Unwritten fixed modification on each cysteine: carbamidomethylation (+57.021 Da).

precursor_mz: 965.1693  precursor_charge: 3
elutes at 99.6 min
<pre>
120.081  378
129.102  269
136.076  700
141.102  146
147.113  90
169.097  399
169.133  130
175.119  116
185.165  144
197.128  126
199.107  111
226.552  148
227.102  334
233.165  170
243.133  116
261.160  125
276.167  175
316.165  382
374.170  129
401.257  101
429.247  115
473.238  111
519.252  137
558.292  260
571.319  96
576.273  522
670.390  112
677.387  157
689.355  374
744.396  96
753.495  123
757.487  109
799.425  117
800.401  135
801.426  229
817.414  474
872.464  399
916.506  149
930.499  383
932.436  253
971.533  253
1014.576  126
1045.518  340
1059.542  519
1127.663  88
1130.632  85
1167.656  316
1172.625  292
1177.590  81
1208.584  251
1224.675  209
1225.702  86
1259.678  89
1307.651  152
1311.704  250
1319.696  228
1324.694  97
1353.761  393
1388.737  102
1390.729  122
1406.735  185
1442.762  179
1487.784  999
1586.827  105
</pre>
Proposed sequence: FLEQEGLDLYVVPAFIEIQIGNETR
Match confidence: 99%
Modified residues: none
Molecular formula: C133H205N31O41
Mass error: -1.7 ppm
Backbone bonds with an ion: 17 of 24
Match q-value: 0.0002
Measured neutral mass: 2892.486 Da
Fragment ions:
<pre>
120.081  378 (immonium F)
129.102  269 (?)
136.076  700 (immonium Y)
141.102  146 (internal-PA-CO)
147.113  90 (?)
169.097  399 (internal-PA)
169.133  130 (internal-VP-CO)
175.119  116 (y1+)
185.165  144 (?)
197.128  126 (internal-VP)
199.107  111 (?)
226.552  148 (?)
227.102  334 (?)
233.165  170 (a2+)
243.133  116 (internal-LE)
261.160  125 (b2+)
276.167  175 (y2+)
316.165  382 (internal-PAF)
374.170  129 (?)
401.257  101 (?)
429.247  115 (internal-PAFI)
473.238  111 (?)
519.252  137 (y4+)
558.292  260 (internal-PAFIE)
571.319  96 (?)
576.273  522 (y5+)
670.390  112 (?)
677.387  157 (?)
689.355  374 (y6+)
744.396  96 (y13++)
753.495  123 (?)
757.487  109 (?)
799.425  117 (?)
800.401  135 (?)
801.426  229 (?)
817.414  474 (b7+)
872.464  399 (?)
916.506  149 (?)
930.499  383 (y8+)
932.436  253 (b8+)
971.533  253 (?)
1014.576  126 (?)
1045.518  340 (b9+)
1059.542  519 (y9+)
1127.663  88 (?)
1130.632  85 (?)
1167.656  316 (?)
1172.625  292 (y10+)
1177.590  81 (?)
1208.584  251 (b10+)
1224.675  209 (?)
1225.702  86 (?)
1259.678  89 (?)
1307.651  152 (b11+)
1311.704  250 (?)
1319.696  228 (y11+)
1324.694  97 (?)
1353.761  393 (?)
1388.737  102 (?)
1390.729  122 (y12+)
1406.735  185 (?)
1442.762  179 (?)
1487.784  999 (y13+)
1586.827  105 (?)
</pre>

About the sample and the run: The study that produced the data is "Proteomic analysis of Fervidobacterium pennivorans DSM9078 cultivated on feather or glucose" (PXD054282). The specimen is from Fervidobacterium pennivorans DSM 9078. The sample: strain: DSM 9078; genome: CP003260. Digestion protease: trypsin. Instrument = Orbitrap Exploris 480.